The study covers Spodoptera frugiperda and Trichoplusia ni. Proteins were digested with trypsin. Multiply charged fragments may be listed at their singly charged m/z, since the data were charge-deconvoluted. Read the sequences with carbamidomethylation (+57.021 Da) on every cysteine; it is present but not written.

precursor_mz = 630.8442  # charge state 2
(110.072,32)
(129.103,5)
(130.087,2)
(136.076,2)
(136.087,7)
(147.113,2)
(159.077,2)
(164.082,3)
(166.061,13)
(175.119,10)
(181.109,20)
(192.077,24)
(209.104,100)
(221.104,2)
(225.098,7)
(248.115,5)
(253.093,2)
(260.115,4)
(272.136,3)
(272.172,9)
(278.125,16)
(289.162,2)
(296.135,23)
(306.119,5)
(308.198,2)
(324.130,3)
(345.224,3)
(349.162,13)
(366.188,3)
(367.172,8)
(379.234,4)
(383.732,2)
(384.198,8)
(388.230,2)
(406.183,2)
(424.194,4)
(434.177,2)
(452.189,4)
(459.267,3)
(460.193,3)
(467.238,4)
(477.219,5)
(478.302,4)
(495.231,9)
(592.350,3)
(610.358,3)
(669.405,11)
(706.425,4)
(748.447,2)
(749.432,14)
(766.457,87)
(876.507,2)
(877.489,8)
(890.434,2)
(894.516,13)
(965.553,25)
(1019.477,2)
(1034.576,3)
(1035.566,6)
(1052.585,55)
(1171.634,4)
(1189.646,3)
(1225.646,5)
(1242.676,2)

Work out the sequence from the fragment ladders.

The precursor's neutral mass is 1259.674 Da, given m/z 630.8442 and charge 2+.

y series, C-terminal residue first, counted from water plus a proton (19.018):
y1 175.119: +156.101 = R
y2 289.162: +114.043 = N
y3 388.230: +99.068 = V
y4 459.267: +71.037 = A
y6 669.405: +210.138 = a gap that fits L/I + P (order open)
y7 766.457: +97.052 = P
y8 894.516: +128.059 = Q
y9 965.553: +71.037 = A
y10 1052.585: +87.032 = S
y11 1189.646: +137.061 = H
MH+ exceeds the last y ion by 71.04, corresponding to A

b series, reading in from the N-terminus, initial value a proton (1.007):
b2 209.104: +208.097 = a gap that fits A + H (order open)
b3 296.135: +87.031 = S
b4 367.172: +71.037 = A
b5 495.231: +128.059 = Q

Combined: AHSAQP{210.138}AVNR. These steps give only the mass of each gap.

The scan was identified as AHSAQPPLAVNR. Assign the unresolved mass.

The gap of 210.138 is PL, calculated 210.137.
Peptide mass: 1259.673 Da (calculated).

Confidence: firm
Ion assignments: 175.119 -> y1; 289.162 -> y2; 388.230 -> y3; 459.267 -> y4; 669.405 -> y6; 766.457 -> y7; 383.732 -> y7^2+; 894.516 -> y8; 965.553 -> y9; 1052.585 -> y10; 1189.646 -> y11; 209.104 -> b2; 296.135 -> b3; 367.172 -> b4; 495.231 -> b5; 272.136 -> y2-17; 749.432 -> y7-17; 877.489 -> y8-17; 1034.576 -> y10-18; 1035.566 -> y10-17; 1171.634 -> y11-18; 278.125 -> b3-18; 349.162 -> b4-18; 477.219 -> b5-18; 181.109 -> a2; 467.238 -> a5; 159.077 -> SA internal; 225.098 -> HS internal; 308.198 -> PPL internal; 379.234 -> PPLA internal; 424.194 -> HSAQ internal; 478.302 -> PPLAV internal; 592.350 -> PPLAVN internal; 110.072 -> imm. H